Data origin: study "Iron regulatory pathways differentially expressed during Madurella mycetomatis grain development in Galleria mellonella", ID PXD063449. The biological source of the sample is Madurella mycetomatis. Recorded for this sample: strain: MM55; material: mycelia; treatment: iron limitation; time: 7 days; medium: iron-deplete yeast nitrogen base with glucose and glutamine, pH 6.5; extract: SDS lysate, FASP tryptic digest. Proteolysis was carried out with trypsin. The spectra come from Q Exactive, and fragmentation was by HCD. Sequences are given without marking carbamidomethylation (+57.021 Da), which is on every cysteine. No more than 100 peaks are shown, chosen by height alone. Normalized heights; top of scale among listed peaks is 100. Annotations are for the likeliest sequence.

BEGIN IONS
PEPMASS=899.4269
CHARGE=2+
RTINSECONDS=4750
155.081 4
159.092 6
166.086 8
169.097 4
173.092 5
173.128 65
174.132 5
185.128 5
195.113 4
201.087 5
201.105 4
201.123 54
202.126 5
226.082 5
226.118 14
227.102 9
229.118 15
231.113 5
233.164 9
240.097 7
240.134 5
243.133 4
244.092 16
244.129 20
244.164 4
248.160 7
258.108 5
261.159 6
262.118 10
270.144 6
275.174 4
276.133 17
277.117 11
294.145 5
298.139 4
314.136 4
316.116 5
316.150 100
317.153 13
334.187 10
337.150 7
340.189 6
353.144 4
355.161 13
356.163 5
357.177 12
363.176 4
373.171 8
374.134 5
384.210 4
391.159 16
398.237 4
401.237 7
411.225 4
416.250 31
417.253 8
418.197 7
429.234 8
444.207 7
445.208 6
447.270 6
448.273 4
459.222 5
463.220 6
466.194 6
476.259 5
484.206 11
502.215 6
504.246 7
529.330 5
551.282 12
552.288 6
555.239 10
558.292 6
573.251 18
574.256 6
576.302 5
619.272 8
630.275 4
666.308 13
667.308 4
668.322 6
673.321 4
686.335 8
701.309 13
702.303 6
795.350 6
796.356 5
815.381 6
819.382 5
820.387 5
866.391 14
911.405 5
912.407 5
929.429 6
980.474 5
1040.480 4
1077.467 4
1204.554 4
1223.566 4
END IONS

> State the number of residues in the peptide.
Peptide length = 15 residues.

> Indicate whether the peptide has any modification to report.
No modifications to list.

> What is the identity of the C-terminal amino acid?
Phenylalanine (F)

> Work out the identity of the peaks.
ion	m/z
y1	166.086
y2	294.145
y4	551.282
y5	666.308
y6	795.350
y7	866.391
b2	201.123
b3	316.150
b4	429.234
b5	576.302
b7	819.382
y2-18	276.133
y2-17	277.117
y10-18	1204.554
b3-18	298.139
b4-18	411.225
b5-18	558.292
b6-17	673.321
a2	173.128
a4	401.237
int. AED	316.116
int. EDK-18	355.161
int. NEI	357.177
int. EDK	373.171
int. FNE	391.159
int. AEDK	444.207
int. EDKE	502.215
int. LFNE	504.246
a2 M+1	174.132
b2 M+1	202.126
b3 M+1	317.153
int. EDK-18 M+1	356.163
y4 M+1	552.288
y5 M+1	667.308
y6 M+1	796.356

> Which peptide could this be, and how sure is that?
SLDLFNEIAEDKEQF
Confidence in the match: 99%

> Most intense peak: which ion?
m/z 316.150, ion b3, the first 3 residues (SLD), charge 1+.